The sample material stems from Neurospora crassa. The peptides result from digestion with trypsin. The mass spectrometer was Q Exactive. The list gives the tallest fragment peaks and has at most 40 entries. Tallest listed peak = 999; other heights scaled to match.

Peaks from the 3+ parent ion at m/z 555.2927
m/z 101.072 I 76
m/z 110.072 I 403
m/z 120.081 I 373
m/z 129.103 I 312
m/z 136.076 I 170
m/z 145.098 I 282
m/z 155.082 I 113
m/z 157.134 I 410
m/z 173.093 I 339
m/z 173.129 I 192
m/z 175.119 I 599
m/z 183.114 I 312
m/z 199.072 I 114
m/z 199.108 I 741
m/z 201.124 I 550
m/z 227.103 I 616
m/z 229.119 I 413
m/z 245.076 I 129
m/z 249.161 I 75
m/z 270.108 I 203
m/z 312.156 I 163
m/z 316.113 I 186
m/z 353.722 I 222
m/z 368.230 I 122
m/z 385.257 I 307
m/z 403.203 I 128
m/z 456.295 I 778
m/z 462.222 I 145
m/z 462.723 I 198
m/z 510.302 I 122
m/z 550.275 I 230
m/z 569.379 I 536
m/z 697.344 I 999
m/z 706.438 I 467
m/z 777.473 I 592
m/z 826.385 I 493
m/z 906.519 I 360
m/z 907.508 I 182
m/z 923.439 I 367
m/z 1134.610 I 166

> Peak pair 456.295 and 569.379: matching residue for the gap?
The gap is 113.084, which matches leucine or isoleucine (L/I), residue mass 113.084.

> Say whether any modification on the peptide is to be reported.
None.

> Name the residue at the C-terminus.
R, arginine.

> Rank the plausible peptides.
LDTAEDLEAHIAPLR [0.99]

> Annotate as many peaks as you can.
110.07 (H immonium), 145.10 (TA-CO internal), 155.08 (TA-H2O internal), 173.09 (TA internal), 175.12 (y1), 201.12 (a2), 229.12 (b2), 245.08 (ED internal), 312.16 (b3-H2O), 316.11 (AED internal), 353.72 (y6 2+), 368.23 (y3-NH3), 385.26 (y3), 456.30 (y4), 510.30 (y9 2+), 569.38 (y5), 706.44 (y6), 777.47 (y7), 906.52 (y8)

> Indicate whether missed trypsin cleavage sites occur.
No.